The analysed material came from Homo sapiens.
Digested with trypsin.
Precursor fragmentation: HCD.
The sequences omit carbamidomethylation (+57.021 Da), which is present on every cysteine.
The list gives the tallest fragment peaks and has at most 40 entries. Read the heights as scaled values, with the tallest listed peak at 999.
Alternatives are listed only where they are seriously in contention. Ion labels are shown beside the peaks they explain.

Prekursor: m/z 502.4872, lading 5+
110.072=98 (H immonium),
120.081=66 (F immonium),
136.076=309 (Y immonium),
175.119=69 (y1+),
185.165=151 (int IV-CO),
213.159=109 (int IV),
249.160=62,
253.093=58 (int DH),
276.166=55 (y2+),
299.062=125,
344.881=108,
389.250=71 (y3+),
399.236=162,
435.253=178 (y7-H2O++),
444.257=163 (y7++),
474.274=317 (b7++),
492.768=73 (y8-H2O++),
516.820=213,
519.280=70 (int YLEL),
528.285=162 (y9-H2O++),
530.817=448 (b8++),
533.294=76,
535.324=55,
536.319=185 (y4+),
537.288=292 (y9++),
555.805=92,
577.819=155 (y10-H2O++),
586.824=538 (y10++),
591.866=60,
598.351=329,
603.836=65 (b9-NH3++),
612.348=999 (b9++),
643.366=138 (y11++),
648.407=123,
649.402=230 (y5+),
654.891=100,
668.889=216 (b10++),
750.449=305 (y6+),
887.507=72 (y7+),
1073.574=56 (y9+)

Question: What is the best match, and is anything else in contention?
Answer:
1) RTRKYLELYIVADHTLFLTR: high, 99%

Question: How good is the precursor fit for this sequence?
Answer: Against the calculated m/z of 502.4875, the error is -0.7 ppm.

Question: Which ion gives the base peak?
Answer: At m/z 612.348: b9++, corresponding to the first 9 residues (RTRKYLELY), charge 2+.